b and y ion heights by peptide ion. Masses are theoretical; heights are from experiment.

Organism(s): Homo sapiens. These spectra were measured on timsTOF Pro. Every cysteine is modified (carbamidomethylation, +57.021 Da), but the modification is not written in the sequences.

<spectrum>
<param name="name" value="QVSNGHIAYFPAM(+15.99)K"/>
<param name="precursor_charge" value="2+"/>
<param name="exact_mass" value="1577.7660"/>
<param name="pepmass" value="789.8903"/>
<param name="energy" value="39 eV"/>
<peak_list>
  <Peak mz="294.148" intensity="569" ion="y2"/>
  <Peak mz="315.166" intensity="785" ion="b3"/>
  <Peak mz="462.238" intensity="1000" ion="y4"/>
  <Peak mz="486.231" intensity="284" ion="b5"/>
  <Peak mz="609.307" intensity="396" ion="y5"/>
  <Peak mz="623.290" intensity="655" ion="b6"/>
  <Peak mz="736.374" intensity="604" ion="b7"/>
  <Peak mz="772.370" intensity="561" ion="y6"/>
  <Peak mz="843.407" intensity="526" ion="y7"/>
  <Peak mz="956.491" intensity="95" ion="y8"/>
  <Peak mz="970.474" intensity="198" ion="b9"/>
  <Peak mz="1117.542" intensity="491" ion="b10"/>
  <Peak mz="1150.571" intensity="284" ion="y10"/>
  <Peak mz="1351.646" intensity="207" ion="y12"/>
</peak_list>
</spectrum>

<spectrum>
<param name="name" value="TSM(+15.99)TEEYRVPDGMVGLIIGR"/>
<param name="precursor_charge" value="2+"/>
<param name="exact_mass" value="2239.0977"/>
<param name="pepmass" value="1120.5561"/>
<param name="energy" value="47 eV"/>
<peak_list>
  <Peak mz="345.224" intensity="912" ion="y3"/>
  <Peak mz="437.170" intensity="1000" ion="b4"/>
  <Peak mz="628.414" intensity="603" ion="y6"/>
  <Peak mz="727.482" intensity="544" ion="y7"/>
  <Peak mz="915.544" intensity="544" ion="y9"/>
  <Peak mz="1127.624" intensity="603" ion="y11"/>
  <Peak mz="1325.568" intensity="706" ion="b11"/>
</peak_list>
</spectrum>

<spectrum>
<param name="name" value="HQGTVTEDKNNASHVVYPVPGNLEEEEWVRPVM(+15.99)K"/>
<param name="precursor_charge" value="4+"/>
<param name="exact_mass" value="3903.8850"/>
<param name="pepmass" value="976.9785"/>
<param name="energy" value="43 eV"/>
<peak_list>
  <Peak mz="266.125" intensity="1000" ion="b2"/>
  <Peak mz="424.194" intensity="408" ion="b4"/>
  <Peak mz="490.269" intensity="248" ion="y4"/>
  <Peak mz="523.262" intensity="352" ion="b5"/>
  <Peak mz="530.784" intensity="712" ion="y8++"/>
  <Peak mz="595.305" intensity="848" ion="y9++"/>
  <Peak mz="624.310" intensity="584" ion="b6"/>
  <Peak mz="646.370" intensity="616" ion="y5"/>
  <Peak mz="659.827" intensity="520" ion="y10++"/>
  <Peak mz="745.439" intensity="408" ion="y6"/>
  <Peak mz="760.348" intensity="784" ion="b14++"/>
  <Peak mz="809.882" intensity="528" ion="b15++"/>
  <Peak mz="859.416" intensity="400" ion="b16++"/>
  <Peak mz="914.949" intensity="808" ion="y15++"/>
  <Peak mz="940.948" intensity="520" ion="b17++"/>
  <Peak mz="1013.009" intensity="216" ion="y17++"/>
  <Peak mz="1039.009" intensity="184" ion="b19++"/>
  <Peak mz="1094.541" intensity="344" ion="y18++"/>
  <Peak mz="1144.075" intensity="512" ion="y19++"/>
  <Peak mz="1173.067" intensity="472" ion="b22++"/>
  <Peak mz="1229.609" intensity="672" ion="b23++"/>
  <Peak mz="1262.139" intensity="456" ion="y21++"/>
  <Peak mz="1318.646" intensity="264" ion="y10"/>
  <Peak mz="1447.689" intensity="312" ion="y11"/>
</peak_list>
</spectrum>

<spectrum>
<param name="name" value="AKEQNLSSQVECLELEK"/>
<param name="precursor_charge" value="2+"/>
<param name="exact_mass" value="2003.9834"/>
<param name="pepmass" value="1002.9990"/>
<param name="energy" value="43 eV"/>
<peak_list>
  <Peak mz="329.182" intensity="386" ion="b3"/>
  <Peak mz="389.239" intensity="1000" ion="y3"/>
  <Peak mz="457.241" intensity="474" ion="b4"/>
  <Peak mz="518.282" intensity="281" ion="y4"/>
  <Peak mz="571.283" intensity="851" ion="b5"/>
  <Peak mz="631.366" intensity="438" ion="y5"/>
  <Peak mz="684.367" intensity="438" ion="b6"/>
  <Peak mz="771.400" intensity="351" ion="b7"/>
  <Peak mz="791.397" intensity="465" ion="y6"/>
  <Peak mz="920.439" intensity="386" ion="y7"/>
  <Peak mz="1019.508" intensity="184" ion="y8"/>
  <Peak mz="1085.559" intensity="404" ion="b10"/>
  <Peak mz="1147.566" intensity="491" ion="y9"/>
  <Peak mz="1214.601" intensity="447" ion="b11"/>
  <Peak mz="1234.598" intensity="588" ion="y10"/>
  <Peak mz="1321.630" intensity="324" ion="y11"/>
  <Peak mz="1374.632" intensity="456" ion="b12"/>
  <Peak mz="1434.714" intensity="368" ion="y12"/>
  <Peak mz="1487.716" intensity="88" ion="b13"/>
  <Peak mz="1548.757" intensity="412" ion="y13"/>
  <Peak mz="1616.758" intensity="88" ion="b14"/>
</peak_list>
</spectrum>

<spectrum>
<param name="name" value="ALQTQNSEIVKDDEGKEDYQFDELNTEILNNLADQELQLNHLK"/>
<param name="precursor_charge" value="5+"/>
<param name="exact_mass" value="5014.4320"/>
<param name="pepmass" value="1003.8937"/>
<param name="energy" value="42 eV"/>
<peak_list>
  <Peak mz="260.197" intensity="532" ion="y2"/>
  <Peak mz="313.187" intensity="390" ion="b3"/>
  <Peak mz="397.256" intensity="298" ion="y3"/>
  <Peak mz="414.235" intensity="1000" ion="b4"/>
  <Peak mz="511.299" intensity="291" ion="y4"/>
  <Peak mz="542.293" intensity="199" ion="b5"/>
  <Peak mz="561.817" intensity="915" ion="y9++"/>
  <Peak mz="619.330" intensity="284" ion="y10++"/>
  <Peak mz="624.383" intensity="362" ion="y5"/>
  <Peak mz="654.849" intensity="156" ion="y11++"/>
  <Peak mz="656.336" intensity="255" ion="b6"/>
  <Peak mz="711.391" intensity="340" ion="y12++"/>
  <Peak mz="743.368" intensity="695" ion="b7"/>
  <Peak mz="752.441" intensity="277" ion="y6"/>
  <Peak mz="768.412" intensity="674" ion="y13++"/>
  <Peak mz="825.434" intensity="525" ion="y14++"/>
  <Peak mz="865.525" intensity="192" ion="y7"/>
  <Peak mz="872.411" intensity="241" ion="b8"/>
  <Peak mz="881.976" intensity="489" ion="y15++"/>
  <Peak mz="938.518" intensity="411" ion="y16++"/>
  <Peak mz="985.495" intensity="333" ion="b9"/>
  <Peak mz="994.568" intensity="78" ion="y8"/>
  <Peak mz="1000.974" intensity="532" ion="b18++"/>
  <Peak mz="1003.039" intensity="468" ion="y17++"/>
  <Peak mz="1053.563" intensity="270" ion="y18++"/>
  <Peak mz="1084.563" intensity="326" ion="b10"/>
  <Peak mz="1110.585" intensity="418" ion="y19++"/>
  <Peak mz="1122.627" intensity="199" ion="y9"/>
  <Peak mz="1146.535" intensity="319" ion="b20++"/>
  <Peak mz="1167.127" intensity="347" ion="y20++"/>
  <Peak mz="1220.069" intensity="333" ion="b21++"/>
  <Peak mz="1231.648" intensity="369" ion="y21++"/>
  <Peak mz="1237.654" intensity="291" ion="y10"/>
  <Peak mz="1289.161" intensity="213" ion="y22++"/>
  <Peak mz="1308.691" intensity="234" ion="y11"/>
  <Peak mz="1342.104" intensity="511" ion="b23++"/>
  <Peak mz="1362.696" intensity="305" ion="y23++"/>
  <Peak mz="1398.646" intensity="199" ion="b24++"/>
  <Peak mz="1426.725" intensity="255" ion="y24++"/>
  <Peak mz="1455.667" intensity="312" ion="b25++"/>
</peak_list>
</spectrum>

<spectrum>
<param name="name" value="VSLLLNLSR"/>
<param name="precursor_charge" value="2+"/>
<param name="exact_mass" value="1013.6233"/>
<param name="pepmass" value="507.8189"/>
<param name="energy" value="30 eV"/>
<peak_list>
  <Peak mz="262.151" intensity="1000" ion="y2"/>
  <Peak mz="300.192" intensity="915" ion="b3"/>
  <Peak mz="375.235" intensity="734" ion="y3"/>
  <Peak mz="489.278" intensity="468" ion="y4"/>
  <Peak mz="602.362" intensity="223" ion="y5"/>
  <Peak mz="715.446" intensity="894" ion="y6"/>
  <Peak mz="828.530" intensity="553" ion="y7"/>
  <Peak mz="915.562" intensity="245" ion="y8"/>
</peak_list>
</spectrum>

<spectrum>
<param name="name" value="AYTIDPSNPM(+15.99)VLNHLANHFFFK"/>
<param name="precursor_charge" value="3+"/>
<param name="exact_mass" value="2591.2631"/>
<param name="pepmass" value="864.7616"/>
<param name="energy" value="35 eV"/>
<peak_list>
  <Peak mz="235.108" intensity="991" ion="b2"/>
  <Peak mz="336.155" intensity="664" ion="b3"/>
  <Peak mz="441.250" intensity="372" ion="y3"/>
  <Peak mz="449.239" intensity="398" ion="b4"/>
  <Peak mz="564.266" intensity="442" ion="b5"/>
  <Peak mz="580.804" intensity="381" ion="y9++"/>
  <Peak mz="748.351" intensity="442" ion="b7"/>
  <Peak mz="817.419" intensity="203" ion="y13++"/>
  <Peak mz="862.394" intensity="354" ion="b8"/>
  <Peak mz="865.945" intensity="584" ion="y14++"/>
  <Peak mz="877.433" intensity="637" ion="b16++"/>
  <Peak mz="959.447" intensity="513" ion="b9"/>
  <Peak mz="966.483" intensity="221" ion="y16++"/>
  <Peak mz="1002.983" intensity="434" ion="b18++"/>
  <Peak mz="1015.009" intensity="1000" ion="y17++"/>
  <Peak mz="1072.523" intensity="442" ion="y18++"/>
  <Peak mz="1129.065" intensity="425" ion="y19++"/>
  <Peak mz="1179.589" intensity="319" ion="y20++"/>
  <Peak mz="1274.643" intensity="221" ion="y10"/>
</peak_list>
</spectrum>